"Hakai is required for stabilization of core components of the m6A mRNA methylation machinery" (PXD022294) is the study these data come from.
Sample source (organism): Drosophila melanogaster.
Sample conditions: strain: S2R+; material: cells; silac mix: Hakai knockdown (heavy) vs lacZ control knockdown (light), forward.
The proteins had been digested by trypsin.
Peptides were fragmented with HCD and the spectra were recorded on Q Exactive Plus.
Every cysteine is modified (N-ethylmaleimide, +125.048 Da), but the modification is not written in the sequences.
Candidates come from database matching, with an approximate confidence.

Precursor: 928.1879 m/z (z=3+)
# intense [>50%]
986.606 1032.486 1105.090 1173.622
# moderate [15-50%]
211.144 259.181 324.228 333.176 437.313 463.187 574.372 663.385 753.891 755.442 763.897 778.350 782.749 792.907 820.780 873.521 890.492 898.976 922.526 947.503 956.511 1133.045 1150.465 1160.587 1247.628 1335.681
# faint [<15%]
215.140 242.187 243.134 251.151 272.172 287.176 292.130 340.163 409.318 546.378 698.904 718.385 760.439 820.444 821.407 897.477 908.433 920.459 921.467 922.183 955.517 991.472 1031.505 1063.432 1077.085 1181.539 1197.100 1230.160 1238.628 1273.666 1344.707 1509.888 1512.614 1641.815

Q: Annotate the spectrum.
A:
211.144 → b2
215.140 → internal-EL-CO
242.187 → internal-LK
243.134 → internal-EL
251.151 → internal-IH
324.228 → b3
333.176 → y3
340.163 → internal-PNQ
409.318 → a4
437.313 → b4
546.378 → a5
574.372 → b5
663.385 → b12^2
755.442 → b14^2
760.439 → b7
820.444 → y23^3
873.521 → b8
890.492 → y25^3
898.976 → y17^2
922.183 → precursor-H2O^3
955.517 → y18^2
986.606 → b9
1032.486 → y10
1105.090 → y21^2
1160.587 → y11
1173.622 → y22^2
1230.160 → y23^2
1273.666 → y12
1344.707 → y13
1509.888 → b14

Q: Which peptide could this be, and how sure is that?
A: IPIIHGELIPNQLALKPTESVADGQ[Deamidated]K
ID confidence: strong, 95%
Competing matches: nothing close